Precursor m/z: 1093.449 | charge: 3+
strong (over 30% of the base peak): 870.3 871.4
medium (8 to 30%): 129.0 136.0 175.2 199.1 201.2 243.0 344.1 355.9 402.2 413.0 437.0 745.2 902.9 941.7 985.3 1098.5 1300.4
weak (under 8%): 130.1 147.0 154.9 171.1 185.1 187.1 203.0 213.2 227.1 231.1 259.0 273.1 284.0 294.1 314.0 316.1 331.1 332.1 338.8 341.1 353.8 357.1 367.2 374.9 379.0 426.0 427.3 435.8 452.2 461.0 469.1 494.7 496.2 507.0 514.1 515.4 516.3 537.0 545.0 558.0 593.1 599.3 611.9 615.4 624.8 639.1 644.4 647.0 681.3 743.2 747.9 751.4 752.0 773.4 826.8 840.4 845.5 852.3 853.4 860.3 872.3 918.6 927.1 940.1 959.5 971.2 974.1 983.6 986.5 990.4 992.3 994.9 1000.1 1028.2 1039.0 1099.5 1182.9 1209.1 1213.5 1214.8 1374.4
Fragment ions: y1 +R (175.2), y3 +GV (331.1), y4 +A (402.2), y5 +L (515.4), y6 +E (644.4), y8 +PE (870.3), y9 +D (985.3), y10 +L (1098.5), y11 +D (1213.5), b2 +DD (231.1), b3 +I (344.1), b4 +Y (507.0), b9-H3PO4 (990.4), a2 (203.0), a3 (316.1), a6 (745.2), y12 or b11-H2O (1300.4), immonium Y (136.0), y8 M+1 (871.4), y9 M+1 (986.5), y10 M+1 (1099.5)
Proposed peptide: DDIYVS[Phospho]DAEDDDDTSLESDLDPEELAGVR (0.85)
Modifications: phosphorylation on S6
Molecular formula: C131H201N32O64P
Calculated mass: 3277.3195 Da
Backbone bonds with an ion: 12 of 28
Protein match: pre-rRNA 2'-O-ribose RNA methyltransferase FTSJ3 (Ftsj3, Q9DBE9)
Residues: 451-479
Residues the ladder does not order: V5-S18, P22-E23, G27-V28

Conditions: This one is from Mus musculus. Sample details: material: endothelial cells; extract: phosphopeptide enrichment, TiO2. MS/MS acquired on Orbitrap Fusion Lumos. Fragment masses are of low resolution, good to about 0.5 m/z.